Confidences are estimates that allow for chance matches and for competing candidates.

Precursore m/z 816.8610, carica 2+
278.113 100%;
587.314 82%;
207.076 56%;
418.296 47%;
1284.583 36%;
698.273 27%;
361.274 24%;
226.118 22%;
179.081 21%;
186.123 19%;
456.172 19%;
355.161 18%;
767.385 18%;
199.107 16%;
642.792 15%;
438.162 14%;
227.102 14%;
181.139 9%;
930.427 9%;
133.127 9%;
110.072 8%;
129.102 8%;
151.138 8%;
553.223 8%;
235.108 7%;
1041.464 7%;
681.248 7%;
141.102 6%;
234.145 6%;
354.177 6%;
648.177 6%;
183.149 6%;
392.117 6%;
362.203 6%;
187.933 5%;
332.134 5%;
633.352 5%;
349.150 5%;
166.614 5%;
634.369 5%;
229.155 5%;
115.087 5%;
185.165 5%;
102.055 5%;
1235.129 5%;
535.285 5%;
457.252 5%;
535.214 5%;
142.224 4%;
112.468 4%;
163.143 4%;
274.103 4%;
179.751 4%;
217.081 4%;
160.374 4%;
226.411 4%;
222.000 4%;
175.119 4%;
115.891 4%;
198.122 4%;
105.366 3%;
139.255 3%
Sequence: (+43.01)-YAAPEQNNDPQQSK
Confidence: fairly high
Modifications: carbamylation on the N-terminus
Error: -6.2 ppm
Explained intensity: 58%
Backbone bonds with an ion: 7 of 13
Protein match: WD repeat-containing protein 36 (WDR36, Q8NI36)
Residues: 745-758
Species: Homo sapiens
Neutral mass: 1631.707 Da
Stretches of unproven order: P4-Q6, N7-D9, P10-Q11, S13-K14
Peaks accounted for: 234.145 y2 +SK, 362.203 y3 +Q, 587.314 y5 +PQ, 930.427 y8 +NND, 1284.583 y11 +PEQ, 642.792 y11^2, 207.076 b1 +(+43.01)-Y, 278.113 b2 +A, 349.150 b3 +A, 129.102 y1-H2O, 1041.464 y9-NH3, 179.081 a1, 198.122 int PQ-CO, 199.107 int PE-CO, 226.118 int PQ, 227.102 int PE, 354.177 int PQQ, 355.161 int PEQ, 698.273 int PEQNND, 102.055 Imm-E

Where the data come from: Sample origin: Homo sapiens. Recorded for this sample: material: T lymphocyte nuclei; extract: TiO2 phosphopeptide enrichment; silac mix: resting vs IL-2 stimulated 5 min. The digest was prepared with trypsin. Precursors were fragmented using HCD.